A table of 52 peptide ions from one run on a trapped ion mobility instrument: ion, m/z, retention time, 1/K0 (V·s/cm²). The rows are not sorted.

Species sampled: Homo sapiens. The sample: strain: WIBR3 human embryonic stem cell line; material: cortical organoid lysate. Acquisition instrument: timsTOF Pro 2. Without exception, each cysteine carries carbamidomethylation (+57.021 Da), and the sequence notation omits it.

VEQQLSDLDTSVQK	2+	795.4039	35.2	1.005
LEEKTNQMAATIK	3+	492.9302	19.0	0.794
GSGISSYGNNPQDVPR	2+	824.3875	27.7	1.014
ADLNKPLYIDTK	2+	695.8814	32.6	0.965
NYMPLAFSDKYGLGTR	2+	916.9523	56.6	1.143
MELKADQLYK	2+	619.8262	31.6	0.929
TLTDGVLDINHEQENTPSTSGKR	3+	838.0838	37.1	0.987
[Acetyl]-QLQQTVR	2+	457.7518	11.0	0.794
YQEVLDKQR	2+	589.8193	10.1	0.871
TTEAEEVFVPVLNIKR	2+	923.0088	60.1	1.112
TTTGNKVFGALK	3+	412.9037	22.1	0.712
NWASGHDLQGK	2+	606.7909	13.6	0.896
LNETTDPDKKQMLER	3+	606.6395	16.1	0.862
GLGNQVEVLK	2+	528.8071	34.0	0.843
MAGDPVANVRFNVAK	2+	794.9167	42.6	1.030
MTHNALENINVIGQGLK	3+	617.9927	53.3	0.796
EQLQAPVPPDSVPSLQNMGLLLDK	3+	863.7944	84.3	0.929
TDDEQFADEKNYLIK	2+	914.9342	42.9	1.080
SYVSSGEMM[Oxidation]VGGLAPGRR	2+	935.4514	38.3	1.103
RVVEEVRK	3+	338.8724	3.5	0.644
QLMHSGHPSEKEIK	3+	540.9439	9.7	0.820
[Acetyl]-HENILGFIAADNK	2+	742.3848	65.0	0.988
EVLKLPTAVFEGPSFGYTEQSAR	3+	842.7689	70.1	0.928
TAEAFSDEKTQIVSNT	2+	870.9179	36.3	1.039
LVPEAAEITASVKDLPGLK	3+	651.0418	65.8	0.925
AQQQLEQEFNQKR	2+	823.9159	19.5	1.016
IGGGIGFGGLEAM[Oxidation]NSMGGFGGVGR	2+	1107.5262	66.6	1.160
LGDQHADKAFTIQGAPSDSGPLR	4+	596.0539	42.1	0.869
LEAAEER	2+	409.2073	4.7	0.734
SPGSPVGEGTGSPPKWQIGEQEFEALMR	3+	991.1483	71.0	0.983
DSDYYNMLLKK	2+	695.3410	46.3	0.966
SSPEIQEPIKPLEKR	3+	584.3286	29.0	0.805
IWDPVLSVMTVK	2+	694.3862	78.5	0.937
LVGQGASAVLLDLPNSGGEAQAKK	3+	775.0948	53.8	0.971
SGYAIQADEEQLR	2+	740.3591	36.0	0.984
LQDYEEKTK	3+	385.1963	4.4	0.704
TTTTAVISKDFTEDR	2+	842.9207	33.2	1.083
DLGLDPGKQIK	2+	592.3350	50.6	0.892
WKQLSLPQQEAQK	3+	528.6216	31.9	0.749
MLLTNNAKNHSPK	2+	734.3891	19.5	1.014
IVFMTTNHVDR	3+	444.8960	29.3	0.739
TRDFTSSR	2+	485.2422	3.9	0.809
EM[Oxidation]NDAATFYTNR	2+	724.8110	26.2	0.948
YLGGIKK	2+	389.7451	7.3	0.720
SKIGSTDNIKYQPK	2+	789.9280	13.4	0.975
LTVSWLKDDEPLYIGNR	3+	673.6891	64.3	0.856
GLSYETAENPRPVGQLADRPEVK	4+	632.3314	38.8	0.886
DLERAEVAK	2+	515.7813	10.1	0.851
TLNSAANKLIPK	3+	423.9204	29.2	0.678
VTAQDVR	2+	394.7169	6.8	0.708
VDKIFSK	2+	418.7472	10.3	0.751
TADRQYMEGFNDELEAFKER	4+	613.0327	55.5	0.836